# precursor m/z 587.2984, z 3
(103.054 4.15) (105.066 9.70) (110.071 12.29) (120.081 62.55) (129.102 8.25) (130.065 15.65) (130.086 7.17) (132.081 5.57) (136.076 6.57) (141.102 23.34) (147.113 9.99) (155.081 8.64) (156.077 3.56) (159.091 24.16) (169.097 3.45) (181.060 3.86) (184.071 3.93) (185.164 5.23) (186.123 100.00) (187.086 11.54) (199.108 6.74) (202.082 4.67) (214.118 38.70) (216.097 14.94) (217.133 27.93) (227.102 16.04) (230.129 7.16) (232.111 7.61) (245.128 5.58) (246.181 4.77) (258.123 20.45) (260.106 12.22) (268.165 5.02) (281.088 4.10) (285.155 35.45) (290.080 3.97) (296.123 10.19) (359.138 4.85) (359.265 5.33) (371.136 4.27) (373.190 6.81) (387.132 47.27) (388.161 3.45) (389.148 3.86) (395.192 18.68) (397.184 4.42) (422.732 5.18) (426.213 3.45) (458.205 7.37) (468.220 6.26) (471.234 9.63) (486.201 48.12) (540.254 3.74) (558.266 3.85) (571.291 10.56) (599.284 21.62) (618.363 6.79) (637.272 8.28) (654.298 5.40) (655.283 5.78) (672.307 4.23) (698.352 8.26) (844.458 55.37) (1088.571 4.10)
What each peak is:
147.113,y1 +K
246.181,y2 +V
359.265,y3 +I
618.363,y5 +C(+57.02)V
844.458,y7 +PE
422.732,y7++
1088.571,y9 +PF
214.118,b2 +(+57.02)-GV
285.155,b3 +A
471.234,b4 +W
558.266,b5 +S
672.307,b6 +N
129.102,y1-H2O
130.086,y1-NH3
540.254,b5-H2O
654.298,b6-H2O
655.283,b6-NH3
186.123,a2
184.071,internal SN-H2O
199.108,internal PE-CO
202.082,internal SN
217.133,internal PF-CO
227.102,internal PE
230.129,internal AW-CO
232.111,internal C(+57.02)V-CO
245.128,internal PF
258.123,internal AW
260.106,internal C(+57.02)V
290.080,internal EC(+57.02)
371.136,internal EC(+57.02)V-H2O
373.190,internal C(+57.02)VI
387.132,internal PEC(+57.02)
388.161,internal WSN
389.148,internal EC(+57.02)V
486.201,internal PEC(+57.02)V
599.284,internal PEC(+57.02)VI
698.352,internal PEC(+57.02)VIV
120.081,imm. F
159.091,imm. W
Putative IDs:
1. (+57.02)-GVAWSNPFPEC(+57.02)VIVK, moderate, 70%

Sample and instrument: The sample is from Mus musculus. Experimental condition: strain: CD1; material: plasma; extract: heparin-bound fraction; health: normal pancreas. Protein digestion was performed with trypsin. For these measurements the instrument was Q Exactive.